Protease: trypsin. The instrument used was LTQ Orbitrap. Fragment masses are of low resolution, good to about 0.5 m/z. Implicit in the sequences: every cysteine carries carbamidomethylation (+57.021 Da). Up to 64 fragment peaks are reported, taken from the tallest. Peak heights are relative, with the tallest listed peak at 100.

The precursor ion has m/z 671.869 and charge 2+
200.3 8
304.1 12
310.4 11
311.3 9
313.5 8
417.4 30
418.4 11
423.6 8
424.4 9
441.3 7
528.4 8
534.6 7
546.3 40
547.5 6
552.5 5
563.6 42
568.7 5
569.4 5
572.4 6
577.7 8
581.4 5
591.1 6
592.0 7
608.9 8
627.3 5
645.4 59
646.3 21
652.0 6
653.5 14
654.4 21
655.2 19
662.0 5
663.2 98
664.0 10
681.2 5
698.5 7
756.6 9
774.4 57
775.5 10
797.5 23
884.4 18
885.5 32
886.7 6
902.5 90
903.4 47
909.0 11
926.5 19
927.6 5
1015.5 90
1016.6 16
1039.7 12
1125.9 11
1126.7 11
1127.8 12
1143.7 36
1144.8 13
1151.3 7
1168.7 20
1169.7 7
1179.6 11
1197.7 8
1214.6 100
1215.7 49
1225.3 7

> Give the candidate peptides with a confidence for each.
KAQLQEVELER
Est. probability: 99%

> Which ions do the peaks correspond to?
  304.1 y2
  417.4 y3
  546.3 y4
  645.4 y5
  774.4 y6
  902.5 y7
  1015.5 y8
  1143.7 y9
  572.4 y9 2+
  1214.6 y10
  200.3 b2
  441.3 b4
  569.4 b5
  698.5 b6
  797.5 b7
  926.5 b8
  1039.7 b9
  1168.7 b10
  528.4 y4-H2O
  627.3 y5-H2O
  885.5 y7-NH3
  1197.7 y10-NH3
  310.4 b3-H2O
  424.4 b4-NH3
  552.5 b5-NH3
  663.2 precursor-H2O 2+
  418.4 y3 isotope
  547.5 y4 isotope
  646.3 y5 isotope
  775.5 y6 isotope
  903.4 y7 isotope
  927.6 b8 isotope
  1016.6 y8 isotope
  1144.8 y9 isotope
  1169.7 b10 isotope
  1215.7 y10 isotope

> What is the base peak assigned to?
m/z 1214.6 is identified as y10, representing the last 10 residues (AQLQEVELER), charge 1+.

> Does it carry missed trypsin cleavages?
1 altogether: after K1.

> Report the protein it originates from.
Regulator of chromosome condensation (RCC1) family with FYVE zinc finger domain-containing protein (At5g19420, F4K148), residues 925 to 935 (shared; other genes: 8).

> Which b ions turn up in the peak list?
b2, b4, b5, b6, b7, b8, b9 and b10.